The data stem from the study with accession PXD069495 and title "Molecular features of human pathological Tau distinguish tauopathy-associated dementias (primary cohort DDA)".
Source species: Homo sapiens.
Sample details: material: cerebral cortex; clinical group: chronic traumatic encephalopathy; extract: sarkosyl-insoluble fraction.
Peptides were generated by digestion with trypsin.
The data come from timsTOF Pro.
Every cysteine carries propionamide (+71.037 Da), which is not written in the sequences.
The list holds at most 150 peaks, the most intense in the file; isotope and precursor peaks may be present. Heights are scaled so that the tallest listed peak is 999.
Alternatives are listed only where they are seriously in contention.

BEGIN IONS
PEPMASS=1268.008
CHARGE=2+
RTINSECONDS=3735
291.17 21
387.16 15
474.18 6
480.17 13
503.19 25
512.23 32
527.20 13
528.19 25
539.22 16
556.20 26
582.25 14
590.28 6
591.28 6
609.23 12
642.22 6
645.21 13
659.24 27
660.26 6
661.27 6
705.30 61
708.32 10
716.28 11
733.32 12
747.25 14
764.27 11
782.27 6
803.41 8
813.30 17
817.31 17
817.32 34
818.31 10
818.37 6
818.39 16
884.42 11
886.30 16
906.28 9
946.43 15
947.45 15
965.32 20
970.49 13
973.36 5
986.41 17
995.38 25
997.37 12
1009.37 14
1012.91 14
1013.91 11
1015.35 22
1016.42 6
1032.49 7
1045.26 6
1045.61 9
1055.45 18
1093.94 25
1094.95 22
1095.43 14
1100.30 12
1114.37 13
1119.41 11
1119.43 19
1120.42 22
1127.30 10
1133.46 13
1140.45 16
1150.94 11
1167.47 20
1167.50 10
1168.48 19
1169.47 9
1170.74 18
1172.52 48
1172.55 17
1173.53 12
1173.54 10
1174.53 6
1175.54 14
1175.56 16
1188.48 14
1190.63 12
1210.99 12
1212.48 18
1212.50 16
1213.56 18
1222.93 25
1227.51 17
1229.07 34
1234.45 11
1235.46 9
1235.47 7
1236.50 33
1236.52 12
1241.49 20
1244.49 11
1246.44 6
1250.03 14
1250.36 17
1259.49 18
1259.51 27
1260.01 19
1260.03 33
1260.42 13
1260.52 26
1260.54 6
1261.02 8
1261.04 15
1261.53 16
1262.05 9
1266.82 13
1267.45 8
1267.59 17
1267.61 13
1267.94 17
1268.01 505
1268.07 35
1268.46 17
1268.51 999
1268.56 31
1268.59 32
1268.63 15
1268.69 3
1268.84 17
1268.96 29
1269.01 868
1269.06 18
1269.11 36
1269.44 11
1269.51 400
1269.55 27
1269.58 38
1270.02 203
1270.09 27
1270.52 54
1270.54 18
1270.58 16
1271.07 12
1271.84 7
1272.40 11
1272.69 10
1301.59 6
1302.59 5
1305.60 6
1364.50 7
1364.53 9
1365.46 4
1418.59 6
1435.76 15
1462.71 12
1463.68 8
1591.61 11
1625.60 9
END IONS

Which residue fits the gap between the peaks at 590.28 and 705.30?
A residue mass of 115.03, that of aspartate (D), matches the observed gap of 115.02.

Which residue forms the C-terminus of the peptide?
The residue is arginine (R).

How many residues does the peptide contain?
Its length is 20 residues.

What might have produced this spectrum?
{"NSFYM[Oxidation]GTCQDEPEQLDDWNR": 0.99}

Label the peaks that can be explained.
y4 (590.28), y5 (705.30), y6 (818.39), y7 (946.43), y9 (1172.52), y10 (1301.59), y17 2+ (1093.94), y18 2+ (1167.47), y19 2+ (1210.99), b5 (659.24), b6 (716.28), b7 (817.32), b9 (1119.43), b10 (1234.45), b5-NH3 (642.22), b8-H2O (973.36), p-NH3 2+ (1259.49), p 2+ (1268.01), y9 M+1 (1173.53), y9 M+2 (1174.53), b10 M+1 (1235.46), p 2+ M+1 (1268.51), y10 M+1 (1302.59)

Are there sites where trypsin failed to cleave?
No.

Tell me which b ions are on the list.
b5, b6, b7, b9 and b10.

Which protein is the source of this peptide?
Nuclear mitotic apparatus protein 1 (NUMA1, Q14980), residues 1900 to 1919.